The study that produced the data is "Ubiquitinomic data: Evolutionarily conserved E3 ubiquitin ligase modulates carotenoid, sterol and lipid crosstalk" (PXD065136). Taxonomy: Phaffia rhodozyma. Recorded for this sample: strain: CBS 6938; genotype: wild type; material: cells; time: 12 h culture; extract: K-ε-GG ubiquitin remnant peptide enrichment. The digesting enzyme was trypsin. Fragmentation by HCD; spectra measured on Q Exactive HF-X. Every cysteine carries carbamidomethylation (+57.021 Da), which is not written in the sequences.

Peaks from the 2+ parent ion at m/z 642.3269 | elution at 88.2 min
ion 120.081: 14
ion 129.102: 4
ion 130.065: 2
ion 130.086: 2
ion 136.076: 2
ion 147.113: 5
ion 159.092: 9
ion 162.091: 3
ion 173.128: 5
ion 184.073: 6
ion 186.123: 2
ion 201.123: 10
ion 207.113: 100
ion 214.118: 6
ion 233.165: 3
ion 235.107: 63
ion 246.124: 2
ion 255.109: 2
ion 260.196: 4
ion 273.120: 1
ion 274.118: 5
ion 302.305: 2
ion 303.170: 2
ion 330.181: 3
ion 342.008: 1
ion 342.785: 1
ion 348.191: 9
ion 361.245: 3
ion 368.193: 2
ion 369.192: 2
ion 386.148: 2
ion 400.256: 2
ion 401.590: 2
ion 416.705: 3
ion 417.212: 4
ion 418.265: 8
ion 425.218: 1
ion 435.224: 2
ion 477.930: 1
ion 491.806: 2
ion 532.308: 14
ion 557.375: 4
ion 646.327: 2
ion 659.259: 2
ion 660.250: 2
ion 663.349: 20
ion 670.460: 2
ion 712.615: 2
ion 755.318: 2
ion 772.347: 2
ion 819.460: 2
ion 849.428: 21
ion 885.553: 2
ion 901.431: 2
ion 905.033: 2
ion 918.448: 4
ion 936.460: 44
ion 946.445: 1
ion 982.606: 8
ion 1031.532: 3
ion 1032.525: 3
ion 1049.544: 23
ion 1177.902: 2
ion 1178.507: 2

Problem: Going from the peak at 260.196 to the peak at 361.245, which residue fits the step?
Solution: That is a gap of 101.049, so it matches threonine (T) (residue mass 101.048).

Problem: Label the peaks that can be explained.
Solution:
m/z 120.08: immonium F
m/z 129.10: y1-H2O
m/z 130.09: y1-NH3
m/z 147.11: y1
m/z 159.09: immonium W
m/z 173.13: internal LS-CO
m/z 201.12: internal LS
m/z 207.11: a2
m/z 235.11: b2
m/z 246.12: internal SW-CO
m/z 255.11: internal NGT-H2O
m/z 260.20: y2
m/z 273.12: internal NGT
m/z 274.12: internal SW
m/z 330.18: b3-H2O
m/z 348.19: b3
m/z 361.25: y3
m/z 400.26: y4-H2O
m/z 416.71: y7-NH3++
m/z 417.21: b4-H2O
m/z 418.27: y4
m/z 425.22: y7++
m/z 435.22: b4
m/z 532.31: y5
m/z 646.33: y6-NH3
m/z 663.35: y6
m/z 849.43: y7
m/z 918.45: y8-H2O
m/z 936.46: y8
m/z 1031.53: y9-H2O
m/z 1032.53: y9-NH3
m/z 1049.54: y9

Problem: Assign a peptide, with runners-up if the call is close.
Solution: SFLSWMNGTIK
Match probability: 99%
Other possibilities: -

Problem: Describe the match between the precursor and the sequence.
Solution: The calculated m/z comes out at 642.3263, for an error of +1.0 ppm.

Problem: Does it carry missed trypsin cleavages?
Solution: Zero missed sites.

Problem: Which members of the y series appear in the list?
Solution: y1, y2, y3, y4, y5, y6, y7, y8 and y9.